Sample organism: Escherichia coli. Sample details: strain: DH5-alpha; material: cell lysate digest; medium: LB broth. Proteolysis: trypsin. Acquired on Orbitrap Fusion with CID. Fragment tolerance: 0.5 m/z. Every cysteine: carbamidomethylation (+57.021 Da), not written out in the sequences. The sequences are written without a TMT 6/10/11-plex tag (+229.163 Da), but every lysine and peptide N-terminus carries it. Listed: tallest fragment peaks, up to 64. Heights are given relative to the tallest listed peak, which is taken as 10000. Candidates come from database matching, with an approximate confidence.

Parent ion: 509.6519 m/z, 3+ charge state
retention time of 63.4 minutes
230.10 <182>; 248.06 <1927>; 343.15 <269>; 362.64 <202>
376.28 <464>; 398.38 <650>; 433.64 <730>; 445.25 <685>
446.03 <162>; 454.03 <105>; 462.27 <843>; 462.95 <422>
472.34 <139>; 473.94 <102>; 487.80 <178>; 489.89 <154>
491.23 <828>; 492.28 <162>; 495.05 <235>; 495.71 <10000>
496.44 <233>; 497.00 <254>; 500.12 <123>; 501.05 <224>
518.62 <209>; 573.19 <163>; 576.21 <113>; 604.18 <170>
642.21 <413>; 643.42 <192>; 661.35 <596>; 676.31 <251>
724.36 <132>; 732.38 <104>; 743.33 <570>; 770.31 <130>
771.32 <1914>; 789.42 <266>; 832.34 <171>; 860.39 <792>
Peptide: NPLGLAAGLDK - strong
Mods: only the fixed ones
Molecular formula: C63[13C]8H121N15[15N]2O19
Calculated monoisotopic mass: 1525.9234 Da
Precursor mass error: +6.9 ppm
Intensity explained: 18%
Bonds covered: 6 of 10
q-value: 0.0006
Measured neutral mass: 1525.934 Da
Residues the ladder does not order: N1-L5
Labelled peaks: b5(2+) at 362.64; y1 at 376.28; b6(2+) at 398.38; b7(2+) at 433.64; b8(2+) at 462.27; y2 at 491.23; y2 13C at 492.28; y4 at 661.35